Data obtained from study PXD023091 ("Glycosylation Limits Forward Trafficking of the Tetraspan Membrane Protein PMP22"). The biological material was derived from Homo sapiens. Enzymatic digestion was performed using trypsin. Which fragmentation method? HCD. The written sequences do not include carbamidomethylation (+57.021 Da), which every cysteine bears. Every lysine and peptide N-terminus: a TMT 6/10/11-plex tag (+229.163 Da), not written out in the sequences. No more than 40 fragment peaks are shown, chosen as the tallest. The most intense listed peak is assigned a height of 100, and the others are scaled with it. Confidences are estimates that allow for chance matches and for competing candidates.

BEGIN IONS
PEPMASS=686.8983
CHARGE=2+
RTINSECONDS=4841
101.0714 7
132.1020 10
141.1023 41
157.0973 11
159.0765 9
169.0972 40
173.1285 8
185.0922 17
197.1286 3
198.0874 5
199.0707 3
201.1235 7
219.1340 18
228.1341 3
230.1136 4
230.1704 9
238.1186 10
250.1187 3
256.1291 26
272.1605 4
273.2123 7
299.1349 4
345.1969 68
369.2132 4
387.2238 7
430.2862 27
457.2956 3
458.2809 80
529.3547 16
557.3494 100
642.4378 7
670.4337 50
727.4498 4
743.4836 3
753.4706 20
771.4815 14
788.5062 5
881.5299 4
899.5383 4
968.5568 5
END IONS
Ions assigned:
Q immonium	101.0714
y1	132.1020
internal-PA-28	141.1023
internal-SP-28	157.0973
internal-AS	159.0765
internal-PA	169.0972
internal-SP	185.0922
y2-18	201.1235
y2	219.1340
internal-TQ	230.1136
intact tag	230.1704
internal-SPA-18	238.1186
internal-SPA	256.1291
y3-18	272.1605
b1	345.1969
y4-18	369.2132
y4	387.2238
a2	430.2862
b2	458.2809
a3	529.3547
b3	557.3494
a4	642.4378
b4	670.4337
a5	743.4836
b5-18	753.4706
b5	771.4815
b6-18	881.5299
b6	899.5383
b7-18	968.5568
Peptide candidates:
1) DIVLTQSPASL, 99%
Molecular formula: C58[13C]4H106N13[15N]O20
Precursor error: +0.6 ppm
Explained intensity: 93%
Bond coverage: 9 of 10
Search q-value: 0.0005
Measured neutral mass: 1371.782 Da
Order not fixed by the main ion series: P8-A9